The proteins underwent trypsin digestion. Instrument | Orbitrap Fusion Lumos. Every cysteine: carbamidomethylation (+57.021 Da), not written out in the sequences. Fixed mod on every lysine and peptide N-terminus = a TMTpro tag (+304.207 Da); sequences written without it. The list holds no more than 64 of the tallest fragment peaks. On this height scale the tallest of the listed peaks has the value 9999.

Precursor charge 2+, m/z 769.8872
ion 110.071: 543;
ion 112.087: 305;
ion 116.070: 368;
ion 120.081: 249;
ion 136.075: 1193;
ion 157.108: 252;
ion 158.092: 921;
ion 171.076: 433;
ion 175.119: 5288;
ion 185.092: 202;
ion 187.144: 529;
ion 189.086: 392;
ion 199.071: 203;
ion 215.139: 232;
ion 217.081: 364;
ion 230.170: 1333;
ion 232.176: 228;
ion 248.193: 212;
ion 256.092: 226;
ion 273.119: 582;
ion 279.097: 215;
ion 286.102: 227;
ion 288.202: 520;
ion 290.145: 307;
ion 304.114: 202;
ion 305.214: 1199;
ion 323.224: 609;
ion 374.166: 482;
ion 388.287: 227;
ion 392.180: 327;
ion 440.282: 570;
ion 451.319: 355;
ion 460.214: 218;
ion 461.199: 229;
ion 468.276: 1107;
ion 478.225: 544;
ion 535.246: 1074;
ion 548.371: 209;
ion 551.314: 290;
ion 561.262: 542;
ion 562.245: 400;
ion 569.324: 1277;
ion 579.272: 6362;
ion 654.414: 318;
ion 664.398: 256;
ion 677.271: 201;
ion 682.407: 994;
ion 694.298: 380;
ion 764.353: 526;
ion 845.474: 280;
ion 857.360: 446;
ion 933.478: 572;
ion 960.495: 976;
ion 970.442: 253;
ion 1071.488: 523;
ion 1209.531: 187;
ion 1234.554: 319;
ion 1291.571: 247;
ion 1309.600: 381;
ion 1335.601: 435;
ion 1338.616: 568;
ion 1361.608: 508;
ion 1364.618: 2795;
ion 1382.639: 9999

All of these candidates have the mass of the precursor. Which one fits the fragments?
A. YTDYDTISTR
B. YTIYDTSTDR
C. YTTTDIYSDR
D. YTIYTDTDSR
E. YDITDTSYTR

B, namely YTIYDTSTDR. b and y ions matched: 5 for A, 13 for B, 6 for C, 10 for D and 3 for E.

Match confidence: almost certain
Interpreted peaks: imm R-NH3 = 112.087, imm Y = 136.075, y1-H2O = 157.108, y1-NH3 = 158.092, TS-H2O internal = 171.076, y1 = 175.119, TI-CO internal = 187.144, TS internal = 189.086, DT-H2O internal = 199.071, TI internal = 215.139, DT internal = 217.081, y2-NH3 = 273.119, YD internal = 279.097, DTS-H2O internal = 286.102, y2 = 290.145, DTS internal = 304.114, tag ion = 305.214, y3-NH3 = 374.166, IYD internal = 392.180, a1 = 440.282, y4-H2O = 460.214, y4-NH3 = 461.199, b1 = 468.276, y4 = 478.225, b2-H2O = 551.314, y5-H2O = 561.262, y5-NH3 = 562.245, b2 = 569.324, y5 = 579.272, a3 = 654.414, b3-H2O = 664.398, y6-NH3 = 677.271, b3 = 682.407, y6 = 694.298, b4 = 845.474, y7 = 857.360, b5 = 960.495, y8 = 970.442, y9 = 1071.488